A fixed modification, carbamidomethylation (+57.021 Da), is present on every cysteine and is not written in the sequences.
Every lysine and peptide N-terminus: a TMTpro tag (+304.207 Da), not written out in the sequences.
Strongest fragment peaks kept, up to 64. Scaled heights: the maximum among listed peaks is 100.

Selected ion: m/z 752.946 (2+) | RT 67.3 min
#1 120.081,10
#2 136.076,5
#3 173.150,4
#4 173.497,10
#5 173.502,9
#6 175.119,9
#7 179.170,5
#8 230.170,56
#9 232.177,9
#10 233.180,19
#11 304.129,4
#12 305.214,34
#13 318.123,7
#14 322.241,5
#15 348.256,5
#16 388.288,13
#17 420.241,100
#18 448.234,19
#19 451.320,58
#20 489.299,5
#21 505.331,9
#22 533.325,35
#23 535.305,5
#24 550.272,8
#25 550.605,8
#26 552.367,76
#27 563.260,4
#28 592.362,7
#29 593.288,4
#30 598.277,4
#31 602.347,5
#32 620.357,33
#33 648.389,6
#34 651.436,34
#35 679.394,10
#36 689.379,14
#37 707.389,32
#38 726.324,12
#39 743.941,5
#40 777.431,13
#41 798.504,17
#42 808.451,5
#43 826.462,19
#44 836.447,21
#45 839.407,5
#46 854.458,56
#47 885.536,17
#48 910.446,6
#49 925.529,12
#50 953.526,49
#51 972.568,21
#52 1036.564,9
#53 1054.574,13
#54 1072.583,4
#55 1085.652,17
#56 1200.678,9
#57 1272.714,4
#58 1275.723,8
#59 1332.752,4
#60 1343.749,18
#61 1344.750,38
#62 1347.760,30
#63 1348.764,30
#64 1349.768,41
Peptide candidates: {"DLSSFVTK": "99%"}
Monoisotopic mass: 1503.8794 Da | Bond coverage: 7 of 7 | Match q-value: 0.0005 | Neutral mass: 1503.877 Da | Residues whose order the peaks leave open: none
Marked peaks:
420.24,b1
552.37,y2
451.32,y1
854.46,b5
953.53,b6
533.33,b2
305.21,whole tag
651.44,y3
620.36,b3
707.39,b4
972.57,y6
836.45,b5-H2O
826.46,a5
1085.65,y7
798.50,y4
885.54,y5
689.38,b4-H2O
1054.57,b7
925.53,a6
120.08,imm(F)
679.39,a4
1036.56,b7-H2O
505.33,a2
592.36,a3
743.94,prec-H2O++
602.35,b3-H2O

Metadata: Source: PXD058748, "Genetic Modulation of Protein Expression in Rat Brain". Source organism: Rattus norvegicus. The sample: material: whole brain. The digest was prepared with trypsin. MS instrument: Orbitrap Fusion | fragmentation: HCD.